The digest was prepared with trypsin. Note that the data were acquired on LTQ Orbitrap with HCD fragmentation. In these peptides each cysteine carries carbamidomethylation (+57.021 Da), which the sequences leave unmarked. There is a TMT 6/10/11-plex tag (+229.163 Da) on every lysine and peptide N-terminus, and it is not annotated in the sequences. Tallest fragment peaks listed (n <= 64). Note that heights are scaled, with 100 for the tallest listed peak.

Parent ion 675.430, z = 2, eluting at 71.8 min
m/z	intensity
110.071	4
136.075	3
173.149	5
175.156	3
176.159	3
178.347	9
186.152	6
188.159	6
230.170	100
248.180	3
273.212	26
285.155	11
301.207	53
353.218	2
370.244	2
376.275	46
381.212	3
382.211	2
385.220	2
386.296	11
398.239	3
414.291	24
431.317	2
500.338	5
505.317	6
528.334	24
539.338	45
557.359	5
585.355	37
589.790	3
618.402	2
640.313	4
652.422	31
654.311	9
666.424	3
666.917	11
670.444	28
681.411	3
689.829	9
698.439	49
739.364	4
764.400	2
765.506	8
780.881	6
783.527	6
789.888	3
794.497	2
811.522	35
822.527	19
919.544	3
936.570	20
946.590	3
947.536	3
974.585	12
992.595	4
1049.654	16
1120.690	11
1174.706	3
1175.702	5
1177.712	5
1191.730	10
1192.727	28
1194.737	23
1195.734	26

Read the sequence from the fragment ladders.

The precursor m/z of 675.430 at charge 2+ translates to a neutral mass of 1348.845 Da.

y-ion series, C-terminus onward, starting at 19.018 (water plus a proton):
y1 376.275: +357.257 = K(+229.16)
y2 539.338: +163.063 = Y
y3 652.422: +113.084 = L/I
y4 765.506: +113.084 = L/I
y5 822.527: +57.021 = G
y6 936.570: +114.043 = N
y7 1049.654: +113.084 = L/I
Subtracting the last y ion from MH+: 300.20 = A with the terminal +229.16

The b series is read from the N-terminus and starts from a proton (1.007):
b1 301.207: +300.200 = A with the terminal +229.16
b2 414.291: +113.084 = L/I
b3 528.334: +114.043 = N
b4 585.355: +57.021 = G
b5 698.439: +113.084 = L/I
b6 811.522: +113.083 = L/I
b7 974.585: +163.063 = Y
Final b -> MH+ less water: 357.26 = K(+229.16)

Record: peptide ALNGLLYK, matched; mass 1348.848 Da, calculated. Telling L from I takes more than these masses.

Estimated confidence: 99%
Peak identities: {"136.075": "imm Y", "230.170": "cleaved tag", "273.212": "a1", "285.155": "internal LNG", "301.207": "b1", "376.275": "y1", "386.296": "a2", "398.239": "internal LNGL", "414.291": "b2", "500.338": "a3", "528.334": "b3", "539.338": "y2", "557.359": "a4", "585.355": "b4", "652.422": "y3", "666.424": "prec-H2O++", "666.917": "prec-NH3++", "670.444": "a5", "681.411": "b5-NH3", "698.439": "b5", "765.506": "y4", "783.527": "a6", "794.497": "b6-NH3", "811.522": "b6", "822.527": "y5", "919.544": "y6-NH3", "936.570": "y6", "946.590": "a7", "974.585": "b7", "1049.654": "y7"}